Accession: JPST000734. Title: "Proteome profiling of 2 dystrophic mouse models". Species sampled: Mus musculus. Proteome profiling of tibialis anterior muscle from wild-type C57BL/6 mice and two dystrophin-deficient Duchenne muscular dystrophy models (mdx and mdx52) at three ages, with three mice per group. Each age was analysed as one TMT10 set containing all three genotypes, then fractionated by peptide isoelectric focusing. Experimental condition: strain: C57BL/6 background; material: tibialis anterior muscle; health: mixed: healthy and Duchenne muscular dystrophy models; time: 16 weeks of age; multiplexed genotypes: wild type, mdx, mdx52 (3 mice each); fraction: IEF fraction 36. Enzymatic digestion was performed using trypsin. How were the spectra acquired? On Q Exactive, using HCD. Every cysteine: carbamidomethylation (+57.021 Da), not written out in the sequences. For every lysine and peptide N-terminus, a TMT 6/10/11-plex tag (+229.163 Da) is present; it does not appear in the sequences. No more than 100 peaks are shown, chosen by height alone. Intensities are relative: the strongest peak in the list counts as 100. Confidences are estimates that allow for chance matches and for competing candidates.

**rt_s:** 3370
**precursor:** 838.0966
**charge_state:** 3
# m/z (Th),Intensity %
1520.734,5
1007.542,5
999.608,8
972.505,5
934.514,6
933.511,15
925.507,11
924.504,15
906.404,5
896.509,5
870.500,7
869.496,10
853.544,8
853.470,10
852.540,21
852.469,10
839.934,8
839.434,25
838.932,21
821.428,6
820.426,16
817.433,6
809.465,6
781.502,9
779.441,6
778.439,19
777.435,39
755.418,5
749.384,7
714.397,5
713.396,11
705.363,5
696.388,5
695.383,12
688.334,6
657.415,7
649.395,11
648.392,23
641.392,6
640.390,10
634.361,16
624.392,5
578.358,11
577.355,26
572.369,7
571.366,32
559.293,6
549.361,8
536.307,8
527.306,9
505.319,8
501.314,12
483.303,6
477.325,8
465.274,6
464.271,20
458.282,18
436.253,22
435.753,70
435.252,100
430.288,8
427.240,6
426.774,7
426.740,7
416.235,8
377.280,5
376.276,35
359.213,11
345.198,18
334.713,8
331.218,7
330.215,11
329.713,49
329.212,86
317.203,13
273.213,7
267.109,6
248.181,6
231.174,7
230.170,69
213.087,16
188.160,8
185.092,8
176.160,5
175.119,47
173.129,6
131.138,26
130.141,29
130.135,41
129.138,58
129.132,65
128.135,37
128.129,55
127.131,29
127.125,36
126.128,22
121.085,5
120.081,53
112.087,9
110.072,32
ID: SFIAEFM(ox)ESLQDPDLNVRR (confidence 99%)
Mods: oxidation on M7; Formula: C107[13C]4H175N28[15N]O35S; Calculated mass: 2511.2631 Da; Error: +2.0 ppm; From protein: Cullin-associated NEDD8-dissociated protein 2 (Cand2, Q6ZQ73); Species: Mus musculus; Measured neutral mass: 2511.268 Da; Stretches of unproven order: M7-D12, P13-D14, L15-N16, V17-R18
Ions assigned:
- 435.252: y7++
- 329.212: y5++
- 435.753: y7++ isotope
- 230.170: cleaved tag
- 129.132: reporter ion
- 129.138: reporter ion
- 128.129: reporter ion
- 120.081: Imm-F
- 329.713: y5++ isotope
- 175.119: y1
- 130.135: reporter ion
- 777.435: b5
- 128.135: reporter ion
- 127.125: reporter ion
- 130.141: reporter ion
- 127.131: reporter ion
- 131.138: reporter ion
- 577.355: b3
- 648.392: b4
- 126.128: reporter ion
- 436.253: y7++ 2nd isotope
- 464.271: b2
- 778.439: b5 isotope
- 213.087: internal-DP
- 924.504: b6
- 317.203: b1
- 695.383: internal-PDLNVR
- 649.395: b4 isotope
- 925.507: b6 isotope
- 330.215: y5++ 2nd isotope
- 578.358: b3 isotope
- 640.390: y5-NH3
- 869.496: y7
- 852.469: y7-NH3
- 853.470: y7-NH3 isotope
- 112.087: Imm-R-NH3
- 527.306: y4-NH3
- 549.361: a3
- 430.288: y3
- 185.092: internal-DP-CO
- 426.740: y7-NH3++
- 231.174: cleaved tag isotope
- 870.500: y7 isotope
- 657.415: y5
- 465.274: b2 isotope
- 779.441: b5 2nd isotope
- 427.240: y7-NH3++ isotope
- 641.392: y5-NH3 isotope
- 483.303: internal-LNVR
- 696.388: internal-PDLNVR isotope
- 121.085: Imm-F isotope
- 896.509: a6
- 755.418: y6-NH3
- 1007.542: b7-CH4SO